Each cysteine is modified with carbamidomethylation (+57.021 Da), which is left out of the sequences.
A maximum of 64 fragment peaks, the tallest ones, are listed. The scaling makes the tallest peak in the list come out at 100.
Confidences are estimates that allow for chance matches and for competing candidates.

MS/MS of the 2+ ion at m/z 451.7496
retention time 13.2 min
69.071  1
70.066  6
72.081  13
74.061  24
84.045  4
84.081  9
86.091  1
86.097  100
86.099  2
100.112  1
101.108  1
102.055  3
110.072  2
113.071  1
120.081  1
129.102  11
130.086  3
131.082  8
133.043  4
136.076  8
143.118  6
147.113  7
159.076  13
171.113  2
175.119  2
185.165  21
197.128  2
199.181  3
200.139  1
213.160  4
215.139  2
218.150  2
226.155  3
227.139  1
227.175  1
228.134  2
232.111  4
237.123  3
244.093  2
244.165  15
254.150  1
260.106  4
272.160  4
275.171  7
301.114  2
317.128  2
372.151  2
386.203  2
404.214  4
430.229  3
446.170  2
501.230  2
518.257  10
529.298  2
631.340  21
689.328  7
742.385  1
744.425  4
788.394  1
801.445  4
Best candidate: TGILNEGAK
Probability: 99%
Competing matches: none in contention
PTMs: none | Theoretical neutral mass: 901.4869 Da | Cleavages seen: 8 of 8 | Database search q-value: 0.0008 | Protein match: Small ribosomal subunit protein uS4 (rps4, O26142) | Residues: 80-88 | Measured neutral mass: 901.485 Da
Peak assignments:
147.113 y1
218.150 y2
275.171 y3
404.214 y4
518.257 y5
631.340 y6
744.425 y7
801.445 y8
159.076 b2
272.160 b3
129.102 y1-H2O
130.086 y1-NH3
200.139 y2-H2O
386.203 y4-H2O
501.230 y5-NH3
254.150 b3-H2O
74.061 a1
131.082 a2
244.165 a3
143.118 int(GI-CO)
171.113 int(GI)
199.181 int(IL-CO)
227.175 int(IL)
228.134 int(LN)
244.093 int(NE)
301.114 int(NEG)
372.151 int(NEGA)
84.045 imm. E-H2O
84.081 imm. K-NH3
86.097 imm. L/I
101.108 imm. K
102.055 imm. E

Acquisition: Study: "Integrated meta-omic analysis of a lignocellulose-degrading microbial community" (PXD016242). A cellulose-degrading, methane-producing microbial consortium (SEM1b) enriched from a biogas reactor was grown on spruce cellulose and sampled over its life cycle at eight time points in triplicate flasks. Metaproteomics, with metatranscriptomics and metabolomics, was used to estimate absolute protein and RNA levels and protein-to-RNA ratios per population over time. Experimental condition: organism: SEM1b microbial consortium (Ruminiclostridium thermocellum, Coprothermobacter proteolyticus, Methanothermobacter thermautotrophicus and others); material: cells from culture; medium: spruce cellulose medium; time: 13 h. Cleaved with trypsin. Run on Q Exactive, fragmented with HCD.